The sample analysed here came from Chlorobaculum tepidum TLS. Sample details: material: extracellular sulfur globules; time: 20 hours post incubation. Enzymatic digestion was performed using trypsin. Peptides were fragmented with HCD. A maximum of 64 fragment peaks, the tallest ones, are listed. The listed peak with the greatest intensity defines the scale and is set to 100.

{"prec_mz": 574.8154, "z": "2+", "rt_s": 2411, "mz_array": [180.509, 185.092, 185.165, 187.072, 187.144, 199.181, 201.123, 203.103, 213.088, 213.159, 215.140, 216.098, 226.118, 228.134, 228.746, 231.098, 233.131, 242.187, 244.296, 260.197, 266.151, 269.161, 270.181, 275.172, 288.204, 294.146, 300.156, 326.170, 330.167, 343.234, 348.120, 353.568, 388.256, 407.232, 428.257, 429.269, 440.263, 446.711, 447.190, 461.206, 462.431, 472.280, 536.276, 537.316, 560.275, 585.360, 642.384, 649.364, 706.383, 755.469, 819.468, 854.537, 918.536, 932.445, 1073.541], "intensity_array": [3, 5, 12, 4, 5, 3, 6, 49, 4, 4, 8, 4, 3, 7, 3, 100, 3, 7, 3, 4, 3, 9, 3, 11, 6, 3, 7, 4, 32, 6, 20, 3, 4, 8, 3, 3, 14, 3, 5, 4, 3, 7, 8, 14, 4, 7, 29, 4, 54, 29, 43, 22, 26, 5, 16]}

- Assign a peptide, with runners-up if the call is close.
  {"TEVLGLEM[Oxidation]LK": "99%"}

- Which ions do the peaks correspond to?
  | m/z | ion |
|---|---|
| 260.197 | y2 |
| 407.232 | y3 |
| 536.276 | y4 |
| 649.364 | y5 |
| 706.383 | y6 |
| 819.468 | y7 |
| 918.536 | y8 |
| 231.098 | b2 |
| 330.167 | b3 |
| 242.187 | y2-H2O |
| 343.234 | y3-CH4SO |
| 472.280 | y4-CH4SO |
| 585.360 | y5-CH4SO |
| 642.384 | y6-CH4SO |
| 755.469 | y7-CH4SO |
| 854.537 | y8-CH4SO |
| 213.088 | b2-H2O |
| 203.103 | a2 |
| 185.165 | internal VL-CO |
| 213.159 | internal VL |
| 270.181 | internal VLG |
| 300.156 | internal GLE |
| 447.190 | internal GLEM[Oxidation] |

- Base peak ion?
  mz=231.098; ion=b2; description=the first 2 residues (TE), charge 1+

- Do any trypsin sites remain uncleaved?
  None.